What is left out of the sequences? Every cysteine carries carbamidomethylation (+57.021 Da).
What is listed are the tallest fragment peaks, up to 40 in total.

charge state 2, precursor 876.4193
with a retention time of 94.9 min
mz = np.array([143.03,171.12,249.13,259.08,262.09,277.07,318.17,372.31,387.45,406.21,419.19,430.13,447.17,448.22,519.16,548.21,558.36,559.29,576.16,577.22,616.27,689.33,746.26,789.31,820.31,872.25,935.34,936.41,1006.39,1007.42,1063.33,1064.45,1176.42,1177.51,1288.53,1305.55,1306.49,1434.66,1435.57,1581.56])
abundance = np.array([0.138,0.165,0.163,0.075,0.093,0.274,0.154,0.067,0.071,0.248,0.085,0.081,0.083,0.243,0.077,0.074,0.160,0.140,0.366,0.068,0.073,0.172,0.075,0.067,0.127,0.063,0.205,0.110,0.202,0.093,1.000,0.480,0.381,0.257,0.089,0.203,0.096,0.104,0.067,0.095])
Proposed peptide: AVFEELGADMIQWDK
Conf.: 0.99
Competing matches: none in contention
Elemental formula: C79H118N18O25S | Explained intensity: 81% | Bond coverage: 10 of 14 | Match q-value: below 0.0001 | From protein: Copper amine oxidase domain protein (HMPREF0389_01566, D6GTX6) | Position in protein: 53-67 | Species: Filifactor alocis | Observed mass: 1750.824 Da
Peak identities: 262.09 = y2 +DK | 448.22 = y3 +W | 820.31 = y6 +MIQ | 935.34 = y7 +D | 1006.39 = y8 +A | 1063.33 = y9 +G | 1176.42 = y10 +L | 1305.55 = y11 +E | 1434.66 = y12 +E | 1581.56 = y13 +F | 171.12 = b2 +AV | 318.17 = b3 +F | 447.17 = b4 +E | 746.26 = b7 +ELG | 1288.53 = y11-NH3 | 143.03 = a2 | 419.19 = a4 | 548.21 = a5 | 789.31 = a8 | 430.13 = y3-H2O or b4-NH3 | 558.36 = b5-H2O or y4-H2O | 576.16 = y4 or b5 | 689.33 = y5 or b6 | 936.41 = y7 isotope | 1007.42 = y8 isotope | 1064.45 = y9 isotope | 1177.51 = y10 isotope | 1306.49 = y11 isotope | 1435.57 = y12 isotope

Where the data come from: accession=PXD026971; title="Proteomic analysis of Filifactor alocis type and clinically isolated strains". Species of origin: Filifactor alocis. Sample details: material: cells; medium: fastidious anaerobe agar; time: 3 days; extract: tryptic digest (PreOmics iST). Proteolysis was carried out with trypsin. Setup: Orbitrap Fusion, HCD. Fragments were measured at unit resolution, so match them within 0.5 m/z.